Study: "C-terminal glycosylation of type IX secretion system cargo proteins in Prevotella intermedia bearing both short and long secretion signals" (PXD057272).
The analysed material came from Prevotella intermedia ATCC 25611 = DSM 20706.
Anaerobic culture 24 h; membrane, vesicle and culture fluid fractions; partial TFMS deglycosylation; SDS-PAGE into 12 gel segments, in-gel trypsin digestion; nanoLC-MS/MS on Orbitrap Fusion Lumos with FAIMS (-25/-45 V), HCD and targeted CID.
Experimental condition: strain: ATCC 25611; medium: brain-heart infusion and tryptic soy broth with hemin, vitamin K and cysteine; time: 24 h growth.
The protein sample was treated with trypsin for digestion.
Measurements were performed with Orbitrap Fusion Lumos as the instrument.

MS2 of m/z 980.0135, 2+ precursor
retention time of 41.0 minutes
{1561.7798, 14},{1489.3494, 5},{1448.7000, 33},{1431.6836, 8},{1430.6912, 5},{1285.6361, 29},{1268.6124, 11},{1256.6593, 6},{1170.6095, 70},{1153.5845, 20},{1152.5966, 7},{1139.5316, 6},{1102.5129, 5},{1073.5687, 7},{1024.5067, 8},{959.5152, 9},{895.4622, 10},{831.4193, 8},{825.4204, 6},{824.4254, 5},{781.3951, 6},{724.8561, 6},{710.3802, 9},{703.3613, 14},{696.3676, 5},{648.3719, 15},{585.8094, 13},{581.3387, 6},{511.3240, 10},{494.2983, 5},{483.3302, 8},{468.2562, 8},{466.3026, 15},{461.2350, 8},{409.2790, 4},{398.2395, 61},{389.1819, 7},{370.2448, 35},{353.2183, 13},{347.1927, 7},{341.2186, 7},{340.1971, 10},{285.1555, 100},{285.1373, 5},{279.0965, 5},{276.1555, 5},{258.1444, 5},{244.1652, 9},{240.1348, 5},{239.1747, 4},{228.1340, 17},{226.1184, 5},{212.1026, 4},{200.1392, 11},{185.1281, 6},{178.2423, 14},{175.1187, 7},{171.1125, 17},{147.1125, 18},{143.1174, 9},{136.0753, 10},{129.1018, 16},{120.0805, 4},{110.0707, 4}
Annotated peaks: none
What it could be: unknown
Precursor neutral mass: 1958.012 Da